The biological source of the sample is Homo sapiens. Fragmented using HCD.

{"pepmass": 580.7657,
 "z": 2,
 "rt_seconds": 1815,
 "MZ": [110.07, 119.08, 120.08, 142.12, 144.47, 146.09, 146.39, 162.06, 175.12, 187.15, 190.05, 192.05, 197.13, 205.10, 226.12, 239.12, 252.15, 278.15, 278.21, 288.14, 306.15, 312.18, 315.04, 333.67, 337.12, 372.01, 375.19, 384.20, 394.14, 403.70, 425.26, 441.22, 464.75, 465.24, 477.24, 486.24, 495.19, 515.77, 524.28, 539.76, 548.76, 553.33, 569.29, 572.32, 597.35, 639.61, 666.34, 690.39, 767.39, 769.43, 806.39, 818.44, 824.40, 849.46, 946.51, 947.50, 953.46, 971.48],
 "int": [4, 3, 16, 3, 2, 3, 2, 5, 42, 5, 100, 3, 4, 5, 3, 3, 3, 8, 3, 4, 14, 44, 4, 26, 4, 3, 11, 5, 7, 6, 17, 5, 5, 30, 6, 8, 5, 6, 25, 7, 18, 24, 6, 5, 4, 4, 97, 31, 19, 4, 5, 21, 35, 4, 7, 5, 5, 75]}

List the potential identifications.
[Acetyl]-M[Oxidation]FGTPQEHR (confidence 0.99)

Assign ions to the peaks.
y1 (175.12), y2 (312.18), y3 (441.22), y4 (569.29), y5 (666.34), y5(2+) (333.67), y6 (767.39), y6(2+) (384.20), y7 (824.40), y8 (971.48), y8(2+) (486.24), b1 (190.05), b2 (337.12), b3 (394.14), b4 (495.19), y6-H2O(2+) (375.19), y7-H2O (806.39), y7-H2O(2+) (403.70), y8-H2O (953.46), y8-H2O(2+) (477.24), a1 (162.06), prec-CH4SO(2+) (548.76), internal FG (205.10), internal PQ (226.12), internal FGT-H2O (288.14), internal FGT (306.15), imm(H) (110.07), imm(F) (120.08)
Likely co-fragmented peptide: ITQQHQIHR (2+), giving y3 (425.26), y4 (553.33), y5 (690.39), y6 (818.44), b7 (849.46)